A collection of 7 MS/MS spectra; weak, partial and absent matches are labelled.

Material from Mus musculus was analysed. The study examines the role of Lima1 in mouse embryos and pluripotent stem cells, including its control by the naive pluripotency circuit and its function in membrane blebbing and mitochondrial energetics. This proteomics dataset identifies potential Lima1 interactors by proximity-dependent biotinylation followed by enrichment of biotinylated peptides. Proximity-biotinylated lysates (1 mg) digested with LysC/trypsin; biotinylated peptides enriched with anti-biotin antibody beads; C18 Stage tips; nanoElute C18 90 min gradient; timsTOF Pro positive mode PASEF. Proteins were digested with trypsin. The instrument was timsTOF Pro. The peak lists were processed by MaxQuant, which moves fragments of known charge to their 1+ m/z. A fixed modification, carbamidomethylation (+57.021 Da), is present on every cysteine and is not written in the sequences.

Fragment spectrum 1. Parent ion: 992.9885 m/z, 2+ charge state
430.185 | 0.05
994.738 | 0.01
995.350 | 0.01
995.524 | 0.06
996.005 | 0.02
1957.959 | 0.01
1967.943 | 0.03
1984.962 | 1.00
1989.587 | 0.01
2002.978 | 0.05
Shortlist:
1) HFYWYLT[-18.0106]NEGIQYLR (very low, 20%)
2) HFYWYLTNE[-18.0106]GIQYLR (very low, 5%)
Positional isomers that this scan does not fully resolve.
Peaks accounted for (top candidate):
* 430.185 = b3-H2O
* 1984.962 = p

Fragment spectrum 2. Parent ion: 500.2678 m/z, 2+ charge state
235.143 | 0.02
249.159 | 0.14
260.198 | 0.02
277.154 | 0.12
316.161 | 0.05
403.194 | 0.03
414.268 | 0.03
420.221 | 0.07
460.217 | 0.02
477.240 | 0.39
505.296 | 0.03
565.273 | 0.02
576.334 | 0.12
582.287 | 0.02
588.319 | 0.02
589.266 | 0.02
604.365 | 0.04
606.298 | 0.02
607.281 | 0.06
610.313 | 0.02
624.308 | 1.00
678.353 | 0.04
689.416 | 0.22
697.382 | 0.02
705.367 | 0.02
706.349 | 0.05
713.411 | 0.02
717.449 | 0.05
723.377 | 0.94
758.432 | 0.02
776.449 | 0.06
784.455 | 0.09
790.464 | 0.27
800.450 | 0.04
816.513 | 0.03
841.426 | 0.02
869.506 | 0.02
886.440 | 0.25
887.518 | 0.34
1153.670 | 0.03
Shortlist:
1) LYM[+15.9949]LSFLP (fairly high, 90%)
Peaks accounted for:
* 249.159 = a2
* 277.154 = b2
* 576.334 = y5
* 606.298 = b5-H2O
* 624.308 = b5
* 705.367 = y6-H2O
* 723.377 = y6
* 886.440 = y7

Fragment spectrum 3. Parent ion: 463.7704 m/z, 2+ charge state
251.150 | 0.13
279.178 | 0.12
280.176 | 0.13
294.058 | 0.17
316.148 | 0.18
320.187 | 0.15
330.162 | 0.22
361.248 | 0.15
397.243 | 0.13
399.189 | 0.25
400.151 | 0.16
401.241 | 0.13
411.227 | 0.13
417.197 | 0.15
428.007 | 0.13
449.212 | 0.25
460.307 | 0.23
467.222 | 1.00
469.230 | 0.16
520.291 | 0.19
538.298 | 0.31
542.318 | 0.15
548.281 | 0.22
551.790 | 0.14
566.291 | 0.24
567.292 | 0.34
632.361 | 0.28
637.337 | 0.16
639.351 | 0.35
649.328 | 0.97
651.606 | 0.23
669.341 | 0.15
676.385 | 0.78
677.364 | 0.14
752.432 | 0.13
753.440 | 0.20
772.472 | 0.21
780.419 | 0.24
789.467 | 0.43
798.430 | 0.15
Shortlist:
1) HLTDVTLK (high, 99%)
Peaks accounted for:
* 251.150 = b2
* 316.148 = TDV internal
* 330.162 = LTD internal
* 417.197 = TDVT internal
* 449.212 = b4-H2O
* 460.307 = y4
* 467.222 = b4
* 538.298 = a5
* 548.281 = b5-H2O
* 566.291 = b5
* 649.328 = b6-H2O
* 676.385 = y6
* 752.432 = a7
* 780.419 = b7
* 789.467 = y7

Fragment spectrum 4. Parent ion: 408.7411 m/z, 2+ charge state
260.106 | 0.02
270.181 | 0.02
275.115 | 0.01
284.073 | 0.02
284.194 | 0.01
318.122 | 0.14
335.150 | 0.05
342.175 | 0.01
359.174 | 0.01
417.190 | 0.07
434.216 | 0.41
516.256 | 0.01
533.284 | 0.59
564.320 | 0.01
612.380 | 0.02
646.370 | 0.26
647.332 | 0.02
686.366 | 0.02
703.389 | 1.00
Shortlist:
1) LGLVVCR (high, 99%)
Peaks accounted for:
* 260.106 = VC internal
* 270.181 = GLV internal
* 284.194 = b3
* 318.122 = y2-NH3
* 335.150 = y2
* 359.174 = VVC internal
* 417.190 = y3-NH3
* 434.216 = y3
* 516.256 = y4-NH3
* 533.284 = y4
* 646.370 = y5
* 686.366 = y6-NH3
* 703.389 = y6

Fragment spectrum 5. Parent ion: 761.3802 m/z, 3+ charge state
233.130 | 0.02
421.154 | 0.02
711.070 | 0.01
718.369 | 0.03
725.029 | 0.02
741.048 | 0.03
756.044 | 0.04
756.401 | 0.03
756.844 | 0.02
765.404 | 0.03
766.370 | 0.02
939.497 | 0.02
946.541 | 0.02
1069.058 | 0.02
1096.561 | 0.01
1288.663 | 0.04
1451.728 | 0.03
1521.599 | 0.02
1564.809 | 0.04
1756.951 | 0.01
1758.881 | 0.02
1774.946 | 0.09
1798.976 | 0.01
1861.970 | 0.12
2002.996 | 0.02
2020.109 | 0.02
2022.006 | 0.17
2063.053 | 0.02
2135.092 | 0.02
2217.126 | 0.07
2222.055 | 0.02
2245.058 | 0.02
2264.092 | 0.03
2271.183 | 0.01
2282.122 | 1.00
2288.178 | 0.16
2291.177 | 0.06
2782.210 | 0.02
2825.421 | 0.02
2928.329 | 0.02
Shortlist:
1) M[+15.9949]LCSPILYGSHTTLQEFLR (fairly high, 90%)
Peaks accounted for:
* 233.130 = a2
* 421.154 = b3
* 1288.663 = y11
* 1451.728 = y12
* 1564.809 = y13
* 1774.946 = y15
* 1861.970 = y16
* 2022.006 = y17
* 2135.092 = y18
* 2282.122 = p

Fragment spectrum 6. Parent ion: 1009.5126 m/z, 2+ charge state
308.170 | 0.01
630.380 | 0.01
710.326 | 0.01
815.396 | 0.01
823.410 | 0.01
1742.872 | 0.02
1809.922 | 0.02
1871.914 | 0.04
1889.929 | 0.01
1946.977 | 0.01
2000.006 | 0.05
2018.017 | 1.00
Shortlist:
1) AHVSWELQHYHQLLEK (fairly high, 90%)
Peaks accounted for:
* 308.170 = b3
* 630.380 = y5
* 710.326 = b6
* 815.396 = b13²⁺
* 823.410 = b7
* 1742.872 = b14
* 1809.922 = y14
* 1871.914 = b15
* 1946.977 = y15
* 2018.017 = p

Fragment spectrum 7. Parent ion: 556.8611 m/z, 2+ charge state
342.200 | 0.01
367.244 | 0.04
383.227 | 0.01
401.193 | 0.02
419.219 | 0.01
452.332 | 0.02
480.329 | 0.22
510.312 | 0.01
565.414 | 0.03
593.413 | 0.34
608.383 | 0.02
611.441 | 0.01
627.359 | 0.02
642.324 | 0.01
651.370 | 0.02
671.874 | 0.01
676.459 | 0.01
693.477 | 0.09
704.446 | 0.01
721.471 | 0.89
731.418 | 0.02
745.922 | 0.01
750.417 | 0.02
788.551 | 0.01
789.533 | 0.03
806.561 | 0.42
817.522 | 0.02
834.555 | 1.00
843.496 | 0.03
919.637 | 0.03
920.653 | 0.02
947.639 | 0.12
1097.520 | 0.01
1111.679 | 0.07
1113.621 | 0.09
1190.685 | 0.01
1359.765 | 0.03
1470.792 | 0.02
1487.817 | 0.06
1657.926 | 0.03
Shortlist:
1) RPLILQLIF (high, 99%)
Peaks accounted for:
* 367.244 = b3
* 452.332 = a4
* 480.329 = b4
* 565.414 = a5
* 593.413 = b5
* 693.477 = a6
* 704.446 = b6-NH3
* 721.471 = b6
* 806.561 = a7
* 817.522 = b7-NH3
* 834.555 = b7
* 947.639 = b8